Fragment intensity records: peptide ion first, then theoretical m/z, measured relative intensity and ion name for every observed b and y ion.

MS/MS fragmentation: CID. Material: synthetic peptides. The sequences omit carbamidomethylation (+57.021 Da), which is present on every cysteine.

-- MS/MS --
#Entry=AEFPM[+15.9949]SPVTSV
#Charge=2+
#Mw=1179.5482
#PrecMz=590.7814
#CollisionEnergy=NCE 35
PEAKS
201.087:14 b2
205.118:18 y2
306.166:24 y3
348.155:44 b3
405.234:3 y4
445.208:6 b4
502.287:65 y5
679.276:61 b6
736.355:3 y7
776.328:3 b7
833.407:100 y8
875.397:53 b8
976.444:58 b9
980.476:3 y9
1063.476:17 b10

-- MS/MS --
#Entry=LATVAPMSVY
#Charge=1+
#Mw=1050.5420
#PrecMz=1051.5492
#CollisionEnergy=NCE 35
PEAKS
456.282:2 b5
553.334:6 b6
596.275:100 y5
667.312:28 y6
684.375:4 b7
766.380:2 y7
771.407:9 b8
867.428:4 y8
870.475:32 b9

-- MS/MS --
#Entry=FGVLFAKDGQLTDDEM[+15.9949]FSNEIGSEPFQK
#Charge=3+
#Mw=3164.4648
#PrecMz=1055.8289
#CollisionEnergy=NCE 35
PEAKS
417.250:3 b4
422.240:2 y3
519.293:62 y4
564.318:3 b5
635.355:5 b6
648.335:12 y5
691.833:2 y12²⁺
696.862:2 b13²⁺
735.367:18 y6
754.375:5 b14²⁺
763.450:5 b7
765.351:5 y13²⁺
792.389:100 y7
818.896:4 b15²⁺
829.872:4 y14²⁺
878.477:10 b8
887.385:6 y15²⁺
892.414:10 b16²⁺
905.473:37 y8
935.499:5 b9
944.899:4 y16²⁺
965.948:9 b17²⁺
995.423:12 y17²⁺
1009.464:9 b18²⁺
1034.515:21 y9
1063.557:9 b10
1066.486:4 b19²⁺
1115.994:3 y19²⁺
1131.007:46 b20²⁺
1144.505:9 y20²⁺
1148.558:17 y10
1176.641:14 b11
1187.549:48 b21²⁺
1202.018:3 y21²⁺
1216.060:4 b22²⁺
1235.590:28 y11
1259.576:16 b23²⁺
1266.066:6 y22²⁺
1277.689:10 b12
1301.584:18 y23²⁺
1324.097:69 b24²⁺
1372.623:2 b25²⁺
1375.119:17 y24²⁺
1382.659:15 y12
1392.716:8 b13
1431.661:6 y25²⁺
1446.158:6 b26²⁺
1481.195:1 y26²⁺
1507.743:5 b14
1510.187:6 b27²⁺
1529.694:3 y13
1636.785:4 b15
1658.737:2 y14
1783.821:3 b16
1888.791:1 y16
1930.889:1 b17

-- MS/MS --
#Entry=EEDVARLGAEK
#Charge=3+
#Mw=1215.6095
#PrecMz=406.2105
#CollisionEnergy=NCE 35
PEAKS
259.092:2 b2
276.155:1 y2
337.203:10 y6²⁺
347.193:2 y3
372.722:100 y7²⁺
422.256:8 y8²⁺
479.769:13 y9²⁺
517.298:3 y5

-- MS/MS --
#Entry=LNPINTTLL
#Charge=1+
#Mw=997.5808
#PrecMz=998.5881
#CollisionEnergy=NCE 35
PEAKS
325.187:6 b3
438.271:4 b4
552.314:4 b5
561.324:5 y5
653.362:11 b6
674.408:2 y6
754.409:34 b7
771.461:63 y7
867.493:100 b8
885.504:2 y8

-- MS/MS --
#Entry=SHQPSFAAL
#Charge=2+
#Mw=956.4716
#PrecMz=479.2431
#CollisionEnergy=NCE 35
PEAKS
203.139:13 y2
225.098:2 b2
274.176:3 y3
353.157:3 b3
378.177:5 b7²⁺
413.696:100 b8²⁺
421.245:3 y4
537.242:3 b5
605.329:3 y6
684.310:8 b6
755.347:23 b7
826.384:33 b8

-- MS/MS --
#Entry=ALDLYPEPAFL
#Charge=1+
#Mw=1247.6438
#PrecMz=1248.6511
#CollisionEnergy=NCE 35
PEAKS
413.239:1 b4
447.260:27 y4
576.303:12 y5
673.356:100 y6
802.398:15 b7
836.419:19 y7
949.503:3 y8
970.488:17 b9
1064.530:2 y9
1117.556:35 b10

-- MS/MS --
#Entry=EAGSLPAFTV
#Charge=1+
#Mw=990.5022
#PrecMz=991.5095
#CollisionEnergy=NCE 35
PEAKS
366.202:2 y3
458.225:3 b5
534.292:100 y5
555.277:1 b6
626.314:8 b7
647.376:4 y6
773.383:33 b8
874.430:27 b9

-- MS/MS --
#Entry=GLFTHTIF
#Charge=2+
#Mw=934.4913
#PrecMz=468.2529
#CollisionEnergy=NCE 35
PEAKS
166.086:43 y1
171.113:3 b2
279.170:1 y2
318.181:2 b3
383.200:11 y6²⁺
385.713:14 b7²⁺
439.742:2 y7²⁺
556.288:1 b5
618.325:4 y5
657.336:2 b6
765.393:16 y6
770.420:100 b7

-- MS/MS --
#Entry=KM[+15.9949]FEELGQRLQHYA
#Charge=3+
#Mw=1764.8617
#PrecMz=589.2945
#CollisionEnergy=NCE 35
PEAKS
212.107:1 b3²⁺
253.118:11 y2
276.138:1 b2
390.177:5 y3
458.243:1 y7²⁺
486.754:3 y8²⁺
490.231:4 b8²⁺
518.236:4 y4
543.296:18 y9²⁺
552.249:2 b4
568.282:50 b9²⁺
607.817:3 y10²⁺
624.824:4 b10²⁺
631.320:2 y5
672.339:4 y11²⁺
681.291:8 b5
688.853:38 b11²⁺
745.873:26 y12²⁺
757.383:100 b12²⁺
787.421:21 y6
794.375:1 b6
819.391:45 y13²⁺
972.501:2 y8
1248.641:1 b10